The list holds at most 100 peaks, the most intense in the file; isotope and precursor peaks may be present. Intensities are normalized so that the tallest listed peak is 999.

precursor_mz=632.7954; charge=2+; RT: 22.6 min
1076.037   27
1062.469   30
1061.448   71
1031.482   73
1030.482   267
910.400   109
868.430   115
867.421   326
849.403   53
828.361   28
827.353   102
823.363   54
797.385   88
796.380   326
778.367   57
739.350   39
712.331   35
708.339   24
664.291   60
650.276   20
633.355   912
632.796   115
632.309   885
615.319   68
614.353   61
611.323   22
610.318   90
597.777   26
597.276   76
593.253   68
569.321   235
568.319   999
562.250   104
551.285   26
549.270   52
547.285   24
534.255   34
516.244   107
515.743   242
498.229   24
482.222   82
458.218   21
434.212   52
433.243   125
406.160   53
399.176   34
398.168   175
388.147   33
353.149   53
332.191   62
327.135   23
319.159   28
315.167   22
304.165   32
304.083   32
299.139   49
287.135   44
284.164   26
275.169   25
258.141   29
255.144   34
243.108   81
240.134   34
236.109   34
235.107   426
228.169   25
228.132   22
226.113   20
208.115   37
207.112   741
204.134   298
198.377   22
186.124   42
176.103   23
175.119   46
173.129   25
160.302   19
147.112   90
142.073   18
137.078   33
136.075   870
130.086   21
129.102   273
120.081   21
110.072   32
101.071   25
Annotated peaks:
y1	147.11
y2	204.13
y3	319.16
y4	482.22
y5	610.32
y7	796.38
y8	867.42
y8^2+	434.21
y9	1030.48
y9^2+	515.74
y10^2+	597.28
b2	235.11
b3	398.17
b9	1061.45
y1-H2O	129.10
y1-NH3	130.09
y2-H2O	186.12
y7-H2O	778.37
y8-H2O	849.40
a2	207.11
precursor^2+	632.80
int. EK-H2O	240.13
int. EK	258.14
int. YY-CO	299.14
int. GEK	315.17
int. YY	327.14
imm. Y	136.08
imm. Y 13C	137.08
a2 13C	208.12
b2 13C	236.11
y9^2+ 13C	516.24
y10^2+ 13C	597.78
y5 13C	611.32
y7 13C	797.39
y8 13C	868.43
y9 13C	1031.48
What it could be:
#1 AYYAGEKYDGK: 99%
PTMs: none
Calculated mass: 1263.5772 Da
Precursor error: -0.7 ppm
Intensity explained: 52%
Cleavage: one end was not made by the enzyme

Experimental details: This sample is of Maribacter sp. MAR_2009_72 origin. Sample details: strain: MAR_2009_72 (DSM 29384); material: cells; medium: HaHa_100V with 0.3 g/L casamino acids; treatment: galactose; dose: 2 g/L; time: harvest at OD600 0.25. The peptides come from proteins digested with trypsin. Instrument and fragmentation method: Q Exactive HF, HCD.